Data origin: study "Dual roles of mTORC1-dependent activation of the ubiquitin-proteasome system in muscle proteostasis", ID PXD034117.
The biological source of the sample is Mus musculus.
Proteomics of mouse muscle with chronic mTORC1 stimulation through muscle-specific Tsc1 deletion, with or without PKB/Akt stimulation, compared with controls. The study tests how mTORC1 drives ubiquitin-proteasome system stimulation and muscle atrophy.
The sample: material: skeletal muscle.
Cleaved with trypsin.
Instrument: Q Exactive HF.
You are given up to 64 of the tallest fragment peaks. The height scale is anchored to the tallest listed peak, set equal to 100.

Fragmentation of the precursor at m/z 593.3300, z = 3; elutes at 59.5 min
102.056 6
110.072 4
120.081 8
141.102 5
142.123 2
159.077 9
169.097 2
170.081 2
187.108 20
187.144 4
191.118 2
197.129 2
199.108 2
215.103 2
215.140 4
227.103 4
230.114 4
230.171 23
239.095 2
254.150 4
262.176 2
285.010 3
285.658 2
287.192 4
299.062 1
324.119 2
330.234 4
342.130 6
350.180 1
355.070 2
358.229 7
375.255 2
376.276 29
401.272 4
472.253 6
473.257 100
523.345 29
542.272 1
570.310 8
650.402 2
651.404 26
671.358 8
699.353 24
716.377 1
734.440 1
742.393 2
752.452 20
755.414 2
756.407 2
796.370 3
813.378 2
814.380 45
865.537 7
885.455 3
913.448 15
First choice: (+229.16)-GADPEDVITGAFK(+229.16) 0.99
Formula: C74[13C]8H130N16[15N]2O25
Monoisotopic mass: 1776.9664 Da
Intensity explained: 89%
Stretches of unproven order: G10-A11
Peak labels: imm E at 102.056, imm F at 120.081, int. TG at 159.077, int. DV-CO at 187.108, int. IT-CO at 187.144, int. IT-H2O at 197.129, int. PE-CO at 199.108, int. DV at 215.103, int. IT at 215.140, int. PE at 227.103, int. TGA at 230.114, cleaved tag at 230.171, y2++ at 262.176, b1 at 287.192, int. DPE-H2O at 324.119, a2 at 330.234, int. DPE at 342.130, b2 at 358.229, y1 at 376.276, b3 at 473.257, y2 at 523.345, b4 at 570.310, y4 at 651.404, a5 at 671.358, b5 at 699.353, y5-H2O at 734.440, y5 at 752.452, b6-H2O at 796.370, b6 at 814.380, y6 at 865.537, a7 at 885.455, b7 at 913.448